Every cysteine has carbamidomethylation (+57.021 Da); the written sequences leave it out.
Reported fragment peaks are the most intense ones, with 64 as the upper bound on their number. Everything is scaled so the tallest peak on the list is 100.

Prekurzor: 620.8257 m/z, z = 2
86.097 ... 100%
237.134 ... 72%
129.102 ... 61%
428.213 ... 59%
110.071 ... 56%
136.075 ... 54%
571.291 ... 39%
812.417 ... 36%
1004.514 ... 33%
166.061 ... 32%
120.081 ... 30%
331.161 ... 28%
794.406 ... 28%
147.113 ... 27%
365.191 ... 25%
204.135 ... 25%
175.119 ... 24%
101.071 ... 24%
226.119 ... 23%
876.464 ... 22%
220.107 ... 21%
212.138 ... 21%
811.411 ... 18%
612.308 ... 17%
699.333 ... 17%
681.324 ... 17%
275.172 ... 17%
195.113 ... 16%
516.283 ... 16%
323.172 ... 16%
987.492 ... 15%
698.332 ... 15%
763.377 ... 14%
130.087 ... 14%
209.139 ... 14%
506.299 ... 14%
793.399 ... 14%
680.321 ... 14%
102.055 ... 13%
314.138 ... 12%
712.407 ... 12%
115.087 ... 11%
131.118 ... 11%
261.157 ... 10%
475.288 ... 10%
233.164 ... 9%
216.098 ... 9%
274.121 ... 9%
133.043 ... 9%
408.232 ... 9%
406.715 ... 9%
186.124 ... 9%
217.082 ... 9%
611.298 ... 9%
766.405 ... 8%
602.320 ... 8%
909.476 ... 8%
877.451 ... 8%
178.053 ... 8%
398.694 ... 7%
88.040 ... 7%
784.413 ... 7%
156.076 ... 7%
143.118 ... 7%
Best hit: VHQLCQSLAGK
Confidence in the match: 99%
Theoretical neutral mass: 1239.6394 Da | Error: -2.0 ppm | Share of listed intensity explained: 46% | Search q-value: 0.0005 | Source protein: Dihydropteridine reductase (QDPR, P09417) | Protein's organism: Homo sapiens | Measured neutral mass: 1239.637 Da | Peptide ends: one end was not made by the enzyme
Fragment assignments: imm. L/I at 86.097 | imm. Q at 101.071 | imm. H at 110.071 | y1-H2O at 129.102 | y1-NH3 at 130.087 | imm. C(cam) at 133.043 | y1 at 147.113 | y2-H2O at 186.124 | y2 at 204.135 | a2 at 209.139 | b2 at 237.134 | y3 at 275.172 | b3 at 365.191 | y5 at 475.288 | y10 2+ at 571.291 | precursor-NH3 2+ at 612.308 | y7 at 763.377 | y8 at 876.464 | y9-NH3 at 987.492 | y9 at 1004.514

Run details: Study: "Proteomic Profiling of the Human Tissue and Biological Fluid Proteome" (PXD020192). Origin (species): Homo sapiens. Sample conditions: material: frontal cortex; clinical group: normal. Enzyme: trypsin. These are HCD spectra acquired on Q Exactive HF.